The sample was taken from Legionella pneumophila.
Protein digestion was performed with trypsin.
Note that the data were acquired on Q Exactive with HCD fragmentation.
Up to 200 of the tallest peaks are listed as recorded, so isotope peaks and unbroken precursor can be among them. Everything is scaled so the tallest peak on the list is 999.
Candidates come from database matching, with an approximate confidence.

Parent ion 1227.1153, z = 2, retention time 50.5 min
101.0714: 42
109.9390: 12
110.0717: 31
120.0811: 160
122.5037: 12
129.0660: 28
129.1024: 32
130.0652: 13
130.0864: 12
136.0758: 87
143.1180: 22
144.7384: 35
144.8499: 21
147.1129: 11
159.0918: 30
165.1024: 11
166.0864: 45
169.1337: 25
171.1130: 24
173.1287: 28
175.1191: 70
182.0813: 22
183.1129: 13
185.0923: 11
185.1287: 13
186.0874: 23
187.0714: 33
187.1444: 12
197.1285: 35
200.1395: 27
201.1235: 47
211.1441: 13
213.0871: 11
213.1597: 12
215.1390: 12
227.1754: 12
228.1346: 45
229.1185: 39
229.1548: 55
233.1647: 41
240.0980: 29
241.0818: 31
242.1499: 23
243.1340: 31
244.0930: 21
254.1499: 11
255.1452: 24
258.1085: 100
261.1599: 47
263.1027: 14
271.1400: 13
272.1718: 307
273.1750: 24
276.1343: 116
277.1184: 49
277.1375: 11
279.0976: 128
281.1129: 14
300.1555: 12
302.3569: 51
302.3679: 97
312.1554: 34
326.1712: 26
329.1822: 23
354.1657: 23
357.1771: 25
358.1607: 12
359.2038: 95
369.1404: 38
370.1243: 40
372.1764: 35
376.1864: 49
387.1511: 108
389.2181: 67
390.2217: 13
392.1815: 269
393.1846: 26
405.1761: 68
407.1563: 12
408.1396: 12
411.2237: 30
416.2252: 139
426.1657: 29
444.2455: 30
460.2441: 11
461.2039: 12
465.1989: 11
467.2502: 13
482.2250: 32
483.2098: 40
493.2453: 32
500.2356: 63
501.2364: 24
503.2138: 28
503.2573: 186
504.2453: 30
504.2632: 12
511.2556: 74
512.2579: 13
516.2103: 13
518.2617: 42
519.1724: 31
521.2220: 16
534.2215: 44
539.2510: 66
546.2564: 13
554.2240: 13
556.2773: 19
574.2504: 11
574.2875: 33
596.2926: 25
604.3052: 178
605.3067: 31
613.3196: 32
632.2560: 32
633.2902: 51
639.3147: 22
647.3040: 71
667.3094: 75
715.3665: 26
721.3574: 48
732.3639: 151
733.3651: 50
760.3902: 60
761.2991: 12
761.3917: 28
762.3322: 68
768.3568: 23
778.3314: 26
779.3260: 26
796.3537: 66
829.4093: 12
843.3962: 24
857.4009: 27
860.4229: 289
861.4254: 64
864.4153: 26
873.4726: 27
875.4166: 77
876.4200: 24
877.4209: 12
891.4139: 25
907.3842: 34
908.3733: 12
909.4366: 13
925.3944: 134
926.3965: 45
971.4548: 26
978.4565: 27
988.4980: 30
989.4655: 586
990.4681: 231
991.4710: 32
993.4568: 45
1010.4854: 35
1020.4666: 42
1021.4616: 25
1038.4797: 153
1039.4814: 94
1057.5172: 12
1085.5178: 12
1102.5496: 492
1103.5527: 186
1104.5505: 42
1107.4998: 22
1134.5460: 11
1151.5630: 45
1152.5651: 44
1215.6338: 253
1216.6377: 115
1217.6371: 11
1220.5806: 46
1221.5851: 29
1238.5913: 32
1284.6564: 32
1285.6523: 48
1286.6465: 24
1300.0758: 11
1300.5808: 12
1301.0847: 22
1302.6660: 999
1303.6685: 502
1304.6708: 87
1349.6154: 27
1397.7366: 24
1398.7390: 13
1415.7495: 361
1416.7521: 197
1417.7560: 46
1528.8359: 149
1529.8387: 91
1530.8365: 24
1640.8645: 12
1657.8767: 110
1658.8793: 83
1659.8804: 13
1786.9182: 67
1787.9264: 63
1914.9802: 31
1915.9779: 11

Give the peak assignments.
immonium Q = 101.07; immonium F = 120.08; immonium Y = 136.08; internal IS-CO = 173.13; y1 = 175.12; internal IS-H2O = 183.11; internal SP = 185.09; internal IS = 201.12; internal EL-CO = 215.14; internal LI = 227.18; internal DL = 229.12; internal LF-CO = 233.16; internal QE-H2O = 240.10; internal EL = 243.13; y2-NH3 = 255.15; internal QE = 258.11; internal LF = 261.16; y2 = 272.17; y2 isotope = 273.18; internal FQ = 276.13; internal FQ isotope = 277.14; b2 = 279.10; internal EEL-H2O = 354.17; y3 = 359.20; internal QEE-H2O = 369.14; internal EEL = 372.18; internal DLF = 376.19; internal QEE = 387.15; internal LFQ = 389.22; internal LFQ isotope = 390.22; b3 = 392.18; b3 isotope = 393.18; internal FQE = 405.18; y4 = 416.23; internal QEEL = 500.24; internal QEEL isotope = 501.24; y5 = 503.26; internal DLFQ = 504.25; y5 isotope = 504.26; a4 = 511.26; a4 isotope = 512.26; internal LFQE = 518.26; internal FQEE = 534.22; b4 = 539.25; y6 = 604.31; y6 isotope = 605.31; a5 = 639.31; b5 = 667.31; y7 = 732.36; y7 isotope = 733.37; a6 = 768.36; b6-NH3 = 779.33; b6 = 796.35; y8-NH3 = 843.40; y8 = 860.42; y8 isotope = 861.43; b7-H2O = 907.38; b7-NH3 = 908.37; b7 = 925.39; b7 isotope = 926.40; y9-H2O = 971.45; y9 = 989.47; y9 isotope = 990.47; y9 2nd isotope = 991.47; a8 = 1010.49; b8-H2O = 1020.47; b8-H2O isotope = 1021.46; b8 = 1038.48; b8 isotope = 1039.48; y10-NH3 = 1085.52; y10 = 1102.55; y10 isotope = 1103.55; y10 2nd isotope = 1104.55; b9-NH3 = 1134.55; b9 = 1151.56; b9 isotope = 1152.57; y11 = 1215.63; y11 isotope = 1216.64; y11 2nd isotope = 1217.64; b10-H2O = 1220.58; b10-H2O isotope = 1221.59; b10 = 1238.59; y12-H2O = 1284.66; y12-H2O isotope = 1285.65; y12-H2O 2nd isotope = 1286.65; y12 = 1302.67; y12 isotope = 1303.67; y12 2nd isotope = 1304.67; y13-H2O = 1397.74; y13-H2O isotope = 1398.74; y13 = 1415.75; y13 isotope = 1416.75; y13 2nd isotope = 1417.76; y14 = 1528.84; y14 isotope = 1529.84; y14 2nd isotope = 1530.84; y15-NH3 = 1640.86; y15 = 1657.88; y15 isotope = 1658.88; y15 2nd isotope = 1659.88; y16 = 1786.92; y16 isotope = 1787.93; y17 = 1914.98; y17 isotope = 1915.98

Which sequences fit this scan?
YDLFQEELISLIEQQTSGSPR
Confidence in the match: 99%

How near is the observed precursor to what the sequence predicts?
The theoretical m/z is 1227.1134, which gives an error of +1.6 ppm.